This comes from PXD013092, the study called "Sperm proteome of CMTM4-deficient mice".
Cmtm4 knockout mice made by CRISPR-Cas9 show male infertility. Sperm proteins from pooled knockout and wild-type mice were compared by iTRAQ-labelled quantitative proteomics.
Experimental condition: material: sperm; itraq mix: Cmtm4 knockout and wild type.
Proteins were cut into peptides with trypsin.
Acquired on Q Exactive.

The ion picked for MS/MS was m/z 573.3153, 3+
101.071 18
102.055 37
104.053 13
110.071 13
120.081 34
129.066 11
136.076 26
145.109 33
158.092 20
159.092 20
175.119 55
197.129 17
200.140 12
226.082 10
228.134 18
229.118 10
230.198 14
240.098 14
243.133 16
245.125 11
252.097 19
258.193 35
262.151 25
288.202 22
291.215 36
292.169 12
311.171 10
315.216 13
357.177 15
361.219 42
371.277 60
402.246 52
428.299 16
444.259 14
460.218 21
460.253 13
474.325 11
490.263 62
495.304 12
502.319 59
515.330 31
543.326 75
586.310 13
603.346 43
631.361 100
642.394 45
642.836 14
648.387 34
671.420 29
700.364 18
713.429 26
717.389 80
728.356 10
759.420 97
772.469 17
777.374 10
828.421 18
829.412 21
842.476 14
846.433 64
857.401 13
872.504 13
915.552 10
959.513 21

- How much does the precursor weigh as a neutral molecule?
  M = (m/z − 1.00728) × 3 = 1716.924 Da.

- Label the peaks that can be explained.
  y1 +R (175.119) | y2 +S (262.151) | y3 +V (361.219) | y4 +E (490.263) | y5 +L (603.346) | y6 +N (717.389) | y7 +E (846.433) | y8 +I (959.513) | b1 +[+144.1021]-I (258.193) | b2 +I (371.277) | b3 +M (502.319) | b4 +E (631.361) | b5 +Q (759.420) | b6 +I (872.504) | y1-NH3 (158.092) | y2-NH3 (245.125) | y6-NH3 (700.364) | y7-H2O (828.421) | y7-NH3 (829.412) | a1 (230.198) | a3 (474.325) | internal-NL-CO (200.140) | internal-NL (228.134) | internal-EV (229.118) | internal-IE (243.133) | internal-IEN (357.177) | imm(Q) (101.071) | imm(E) (102.055) | imm(M) (104.053) | intact tag (145.109)

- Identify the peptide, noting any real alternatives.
  [+144.1021]-IIMEQIENLEVSR [99%]

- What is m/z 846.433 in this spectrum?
  The identity of the m/z 846.433 peak is y7: the last 7 residues (ENLEVSR), charge 1+.